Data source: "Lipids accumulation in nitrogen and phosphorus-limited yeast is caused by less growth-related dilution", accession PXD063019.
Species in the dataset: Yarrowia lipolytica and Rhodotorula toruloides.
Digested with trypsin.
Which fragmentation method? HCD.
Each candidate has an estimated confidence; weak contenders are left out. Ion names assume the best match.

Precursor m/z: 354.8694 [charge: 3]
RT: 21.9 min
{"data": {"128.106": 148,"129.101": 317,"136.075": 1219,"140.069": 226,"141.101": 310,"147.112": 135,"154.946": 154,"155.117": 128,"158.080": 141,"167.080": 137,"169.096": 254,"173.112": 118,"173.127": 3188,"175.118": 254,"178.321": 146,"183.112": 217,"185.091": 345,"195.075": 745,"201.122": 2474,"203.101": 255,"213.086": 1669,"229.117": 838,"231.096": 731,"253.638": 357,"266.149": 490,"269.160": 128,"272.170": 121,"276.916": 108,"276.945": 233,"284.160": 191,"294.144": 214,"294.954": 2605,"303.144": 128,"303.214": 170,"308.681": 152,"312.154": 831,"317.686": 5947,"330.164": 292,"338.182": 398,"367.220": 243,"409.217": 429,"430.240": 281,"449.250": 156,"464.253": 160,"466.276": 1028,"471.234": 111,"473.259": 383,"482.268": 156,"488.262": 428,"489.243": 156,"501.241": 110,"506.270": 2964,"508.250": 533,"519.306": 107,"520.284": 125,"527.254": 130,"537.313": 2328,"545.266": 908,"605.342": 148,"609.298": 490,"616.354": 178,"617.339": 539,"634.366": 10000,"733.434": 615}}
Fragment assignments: 147.112 y1 +K | 303.214 y2 +R | 466.276 y3 +Y | 537.313 y4 +A | 269.160 y4(2+) | 634.366 y5 +P | 317.686 y5(2+) | 733.434 y6 +V | 367.220 y6(2+) | 482.268 y8(2+) +ET | 229.117 b2 +VE | 330.164 b3 +T | 129.101 y1-H2O | 449.250 y3-NH3 | 519.306 y4-H2O | 520.284 y4-NH3 | 617.339 y5-NH3 | 473.259 y8-H2O(2+) | 312.154 b3-H2O | 201.122 a2 | 141.101 internal PA-CO | 169.096 internal PA | 203.101 internal ET-CO | 213.086 internal ET-H2O | 231.096 internal ET | 488.262 internal PAYR | 136.075 imm Y
Suggested sequence: VETVPAYRK (0.99)
PTMs: none
Error: -0.5 ppm
Bonds covered: 8 of 8